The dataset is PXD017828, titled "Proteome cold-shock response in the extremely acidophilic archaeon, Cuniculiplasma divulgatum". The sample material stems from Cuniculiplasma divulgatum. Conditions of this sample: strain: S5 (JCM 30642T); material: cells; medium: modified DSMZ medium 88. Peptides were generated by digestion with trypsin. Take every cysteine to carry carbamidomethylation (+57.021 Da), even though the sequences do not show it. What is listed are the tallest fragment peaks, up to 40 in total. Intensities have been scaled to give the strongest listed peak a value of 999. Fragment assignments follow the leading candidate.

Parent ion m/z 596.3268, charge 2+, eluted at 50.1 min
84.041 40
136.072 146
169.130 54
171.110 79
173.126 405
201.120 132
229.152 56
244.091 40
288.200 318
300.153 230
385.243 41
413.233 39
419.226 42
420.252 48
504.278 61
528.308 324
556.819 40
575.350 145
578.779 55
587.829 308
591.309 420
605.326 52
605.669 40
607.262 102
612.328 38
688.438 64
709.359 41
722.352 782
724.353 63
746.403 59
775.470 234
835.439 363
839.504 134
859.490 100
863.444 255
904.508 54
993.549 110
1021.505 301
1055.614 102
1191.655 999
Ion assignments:
- a2, 173.126
- b2, 201.120
- y5, 575.350
- prec-17^2, 587.829
- y6, 688.438
- y7, 775.470
- y8, 904.508
- prec, 1191.655
Assignment: TVSESIISTVR 90%
Modified residues: none | Molecular formula: C50H90N14O19 | Monoisotopic mass: 1190.6507 Da | Bond coverage: 5 of 10 | Protein's organism: Cuniculiplasma divulgatum | Observed mass: 1190.639 Da